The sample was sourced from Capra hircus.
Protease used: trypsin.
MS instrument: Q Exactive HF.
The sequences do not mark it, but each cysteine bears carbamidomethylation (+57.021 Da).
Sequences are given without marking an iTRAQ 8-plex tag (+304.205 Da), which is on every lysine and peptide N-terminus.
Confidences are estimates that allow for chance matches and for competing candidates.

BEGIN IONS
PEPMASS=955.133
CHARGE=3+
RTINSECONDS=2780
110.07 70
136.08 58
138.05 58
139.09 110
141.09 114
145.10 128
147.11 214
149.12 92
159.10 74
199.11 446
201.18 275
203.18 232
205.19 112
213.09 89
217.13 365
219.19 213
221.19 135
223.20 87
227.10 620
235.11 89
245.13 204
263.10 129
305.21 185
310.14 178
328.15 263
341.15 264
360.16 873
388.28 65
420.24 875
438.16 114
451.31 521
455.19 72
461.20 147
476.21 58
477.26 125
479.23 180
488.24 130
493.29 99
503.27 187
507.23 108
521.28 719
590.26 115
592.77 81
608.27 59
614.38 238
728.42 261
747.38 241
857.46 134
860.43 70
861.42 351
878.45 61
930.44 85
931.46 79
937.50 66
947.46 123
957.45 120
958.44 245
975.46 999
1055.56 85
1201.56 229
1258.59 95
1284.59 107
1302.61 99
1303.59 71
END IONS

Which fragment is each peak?
y1 +K 451.31; y2 +Y 614.38; y3 +N 728.42; y4 +E 857.46; y6 +TP 1055.56; b1 +D 420.24; b2 +T 521.28; b4 +PE 747.38; b5 +N 861.42; b6 +N 975.46; b8 +PE 1201.56; b9 +T 1302.61; y5-NH3 937.50; b2-H2O 503.27; b6-H2O 957.45; b6-NH3 958.44; b9-H2O 1284.59; a2 493.29; a6 947.46; int TP 199.11; int PF-CO 217.13; int PE 227.10; int FD-CO 235.11; int PF 245.13; int FD 263.10; int TPE-H2O 310.14; int TPE 328.15; int PEN 341.15; int PFD 360.16; int PENN 455.19; int TPFD 461.20; int PFDFT 608.27; immonium Y 136.08

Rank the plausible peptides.
- DTPENNPETPFDFTPENYK: secure, 99%

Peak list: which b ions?
b1, b2, b4, b5, b6, b8 and b9.

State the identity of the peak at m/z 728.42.
The ion at m/z 728.42 is y3, corresponding to the last 3 residues (NYK), charge 1+.